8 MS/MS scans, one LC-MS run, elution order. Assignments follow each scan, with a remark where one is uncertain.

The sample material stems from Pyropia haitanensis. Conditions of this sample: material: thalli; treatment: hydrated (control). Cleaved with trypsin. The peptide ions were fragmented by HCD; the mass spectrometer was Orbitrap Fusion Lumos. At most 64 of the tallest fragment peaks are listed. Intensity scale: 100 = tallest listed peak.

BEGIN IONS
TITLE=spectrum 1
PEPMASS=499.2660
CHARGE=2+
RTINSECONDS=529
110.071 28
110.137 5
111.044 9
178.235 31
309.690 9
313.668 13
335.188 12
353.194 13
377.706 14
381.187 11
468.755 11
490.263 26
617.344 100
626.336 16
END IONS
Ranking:
- ATAHPFRPT	65%
- anything else	35%
Peak annotations:
ion	m/z
imm. H	110.071
a4	353.194
y6++	377.706
b4	381.187
parent-H2O++	490.263
y5	617.344

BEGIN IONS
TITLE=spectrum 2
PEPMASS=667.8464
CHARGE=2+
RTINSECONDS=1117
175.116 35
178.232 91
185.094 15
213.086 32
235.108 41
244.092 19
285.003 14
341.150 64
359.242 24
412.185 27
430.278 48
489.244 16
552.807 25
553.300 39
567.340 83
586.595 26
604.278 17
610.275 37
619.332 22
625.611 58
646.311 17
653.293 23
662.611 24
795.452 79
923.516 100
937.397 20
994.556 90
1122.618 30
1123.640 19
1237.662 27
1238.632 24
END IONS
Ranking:
- PDQAQEVHAALR	99%
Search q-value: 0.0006
From protein: Uncharacterized protein (I4F81_007602, A0ACC3C4H2)
Peak annotations:
ion	m/z
y1	175.116
a2	185.094
b2	213.086
b3	341.150
y3	359.242
b4	412.185
y4	430.278
y10-H2O++	552.807
y10-NH3++	553.300
y5	567.340
y11++	619.332
y7	795.452
y8	923.516
y9	994.556
y10	1122.618

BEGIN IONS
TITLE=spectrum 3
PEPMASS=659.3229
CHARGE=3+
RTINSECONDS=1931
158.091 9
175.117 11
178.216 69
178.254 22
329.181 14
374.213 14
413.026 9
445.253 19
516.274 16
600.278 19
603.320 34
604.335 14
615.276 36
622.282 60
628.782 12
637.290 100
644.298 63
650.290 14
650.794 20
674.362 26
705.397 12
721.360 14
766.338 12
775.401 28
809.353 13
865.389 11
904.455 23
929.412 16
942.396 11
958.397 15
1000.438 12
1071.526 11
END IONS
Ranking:
- NANVSNDTAALETASAAAAGR isolated at M+1	90%
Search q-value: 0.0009
From protein: Uncharacterized protein (I4F81_003857, A0ACC3BUN7)
Peak annotations:
ion	m/z
a2	158.091
y1	175.117
y4	374.213
y5	445.253
b6	600.278
y7	603.320
y8	674.362
y9	775.401
y10	904.455
b11	1071.526

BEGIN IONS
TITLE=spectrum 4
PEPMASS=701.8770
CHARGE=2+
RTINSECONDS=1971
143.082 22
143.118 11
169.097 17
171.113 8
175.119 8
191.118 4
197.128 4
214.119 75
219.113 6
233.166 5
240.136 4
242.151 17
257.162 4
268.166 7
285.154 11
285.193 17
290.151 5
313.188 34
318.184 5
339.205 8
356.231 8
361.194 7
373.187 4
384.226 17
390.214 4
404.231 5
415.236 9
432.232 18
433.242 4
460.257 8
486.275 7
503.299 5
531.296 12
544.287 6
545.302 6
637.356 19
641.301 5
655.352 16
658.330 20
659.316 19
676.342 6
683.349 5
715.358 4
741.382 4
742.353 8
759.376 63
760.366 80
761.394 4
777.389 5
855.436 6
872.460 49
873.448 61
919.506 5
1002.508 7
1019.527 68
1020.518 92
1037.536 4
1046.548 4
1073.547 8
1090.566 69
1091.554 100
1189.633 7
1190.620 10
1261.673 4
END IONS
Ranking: unidentified

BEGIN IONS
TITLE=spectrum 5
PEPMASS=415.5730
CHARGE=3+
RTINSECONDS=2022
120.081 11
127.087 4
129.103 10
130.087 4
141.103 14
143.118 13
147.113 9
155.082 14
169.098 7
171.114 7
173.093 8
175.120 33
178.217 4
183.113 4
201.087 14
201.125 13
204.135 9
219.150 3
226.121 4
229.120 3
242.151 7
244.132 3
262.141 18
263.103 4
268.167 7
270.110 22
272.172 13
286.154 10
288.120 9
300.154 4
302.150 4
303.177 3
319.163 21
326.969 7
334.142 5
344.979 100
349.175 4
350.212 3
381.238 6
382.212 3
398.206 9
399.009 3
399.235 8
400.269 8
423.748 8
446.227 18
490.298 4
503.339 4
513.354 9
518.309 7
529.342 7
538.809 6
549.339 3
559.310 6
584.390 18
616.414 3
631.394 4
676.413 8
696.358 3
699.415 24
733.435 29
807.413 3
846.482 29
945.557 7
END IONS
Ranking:
- PAPGLLHLPSDK	90%
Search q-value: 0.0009
Peak annotations:
ion	m/z
y1-H2O	129.103
y1-NH3	130.087
a2	141.103
y1	147.113
b2	169.098
y2-H2O	244.132
y2	262.141
y3	349.175
y4	446.227
y10++	538.809
b6	549.339
y5	559.310
y6	696.358

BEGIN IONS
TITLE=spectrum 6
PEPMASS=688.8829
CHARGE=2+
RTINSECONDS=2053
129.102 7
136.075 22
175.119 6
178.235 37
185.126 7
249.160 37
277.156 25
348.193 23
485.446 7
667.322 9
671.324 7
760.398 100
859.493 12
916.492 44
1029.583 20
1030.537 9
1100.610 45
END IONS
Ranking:
- YIALGVPTNSSVR	90%
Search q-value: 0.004
Peak annotations:
ion	m/z
imm. Y	136.075
y1	175.119
a2	249.160
b2	277.156
b3	348.193
y7	760.398
y9	916.492
y10	1029.583
y11	1100.610

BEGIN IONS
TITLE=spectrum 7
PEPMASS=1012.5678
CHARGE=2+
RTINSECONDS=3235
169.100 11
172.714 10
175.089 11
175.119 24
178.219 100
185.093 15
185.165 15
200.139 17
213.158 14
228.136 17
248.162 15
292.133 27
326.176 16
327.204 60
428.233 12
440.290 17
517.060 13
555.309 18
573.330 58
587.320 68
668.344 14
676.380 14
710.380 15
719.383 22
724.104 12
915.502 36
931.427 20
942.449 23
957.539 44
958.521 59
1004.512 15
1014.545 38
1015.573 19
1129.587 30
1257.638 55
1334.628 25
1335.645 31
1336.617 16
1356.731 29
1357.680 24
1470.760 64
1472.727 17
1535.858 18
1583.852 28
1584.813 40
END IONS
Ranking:
- LVNILNVQDVTNIPSVER isolated at M+1	99%
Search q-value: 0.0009
Peak annotations:
ion	m/z
y1	175.119
a2	185.165
b2	213.158
b3	327.204
b4	440.290
y5	587.320
y8	915.502
y9	1014.545
y10	1129.587
y11	1257.638
y12	1356.731
y13	1470.760
y14	1583.852

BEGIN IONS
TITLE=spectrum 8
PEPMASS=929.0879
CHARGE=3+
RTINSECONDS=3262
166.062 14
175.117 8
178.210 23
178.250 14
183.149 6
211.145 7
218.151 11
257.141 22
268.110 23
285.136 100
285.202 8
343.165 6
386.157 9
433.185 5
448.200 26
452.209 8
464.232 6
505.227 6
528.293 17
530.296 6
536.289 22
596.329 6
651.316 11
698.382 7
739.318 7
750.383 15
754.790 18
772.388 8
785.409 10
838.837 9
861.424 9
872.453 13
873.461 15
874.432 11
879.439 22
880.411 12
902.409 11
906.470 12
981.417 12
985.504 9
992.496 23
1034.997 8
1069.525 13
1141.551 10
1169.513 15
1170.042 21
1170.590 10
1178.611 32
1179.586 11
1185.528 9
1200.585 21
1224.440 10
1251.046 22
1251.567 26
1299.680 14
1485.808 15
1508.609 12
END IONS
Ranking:
- FHYGPDTYFDNEVSVLEVDGNFAK + a sodium ion in place of a proton (+21.982 Da) (site open)	90%
From protein: Uncharacterized protein (I4F81_005541, A0ACC3BYM7)
Peak annotations:
ion	m/z
y2	218.151
a2	257.141
b2	285.136
int(NEV)	343.165
b3	448.200
b4	505.227
y5	536.289
y6	651.316
y7	750.383
b12++	754.790
b14-H2O++	838.837
y8-H2O	861.424
b8	981.417
y9	992.496
y18++	1034.997
y21++	1169.513
y11	1178.611
y22++	1251.046